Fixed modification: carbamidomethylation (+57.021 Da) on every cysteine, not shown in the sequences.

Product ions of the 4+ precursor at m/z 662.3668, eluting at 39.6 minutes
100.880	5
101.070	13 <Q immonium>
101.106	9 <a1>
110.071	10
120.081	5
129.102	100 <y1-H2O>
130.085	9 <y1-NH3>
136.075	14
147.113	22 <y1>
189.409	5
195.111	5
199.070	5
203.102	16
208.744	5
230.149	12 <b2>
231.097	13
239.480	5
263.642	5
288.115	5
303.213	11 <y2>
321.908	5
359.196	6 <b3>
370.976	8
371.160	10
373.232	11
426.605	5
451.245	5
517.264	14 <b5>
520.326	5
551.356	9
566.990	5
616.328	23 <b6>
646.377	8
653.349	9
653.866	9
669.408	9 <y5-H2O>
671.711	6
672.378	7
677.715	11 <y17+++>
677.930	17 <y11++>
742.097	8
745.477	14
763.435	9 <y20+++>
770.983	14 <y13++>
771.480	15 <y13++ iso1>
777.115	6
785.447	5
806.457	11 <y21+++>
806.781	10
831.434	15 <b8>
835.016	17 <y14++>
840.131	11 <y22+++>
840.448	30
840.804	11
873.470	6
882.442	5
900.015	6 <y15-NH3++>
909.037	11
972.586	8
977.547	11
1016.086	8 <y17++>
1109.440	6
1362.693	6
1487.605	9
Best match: KTESAVSQM[Oxidation]QSVIELGRVIRDRK [probable, 90%]
Theoretical neutral mass: 2645.4283 Da | Error: +3.7 ppm | Explained intensity: 51% | Protein match: Isoleucine--tRNA ligase, cytoplasmic (IARS1, P41252) | Protein's organism: Homo sapiens | Neutral mass: 2645.438 Da | Residues the ladder does not order: S4-A5, S7-Q8, S11-V12, I13-D21

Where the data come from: The biological material was derived from Homo sapiens. The digestion used trypsin. MS/MS fragmentation: HCD.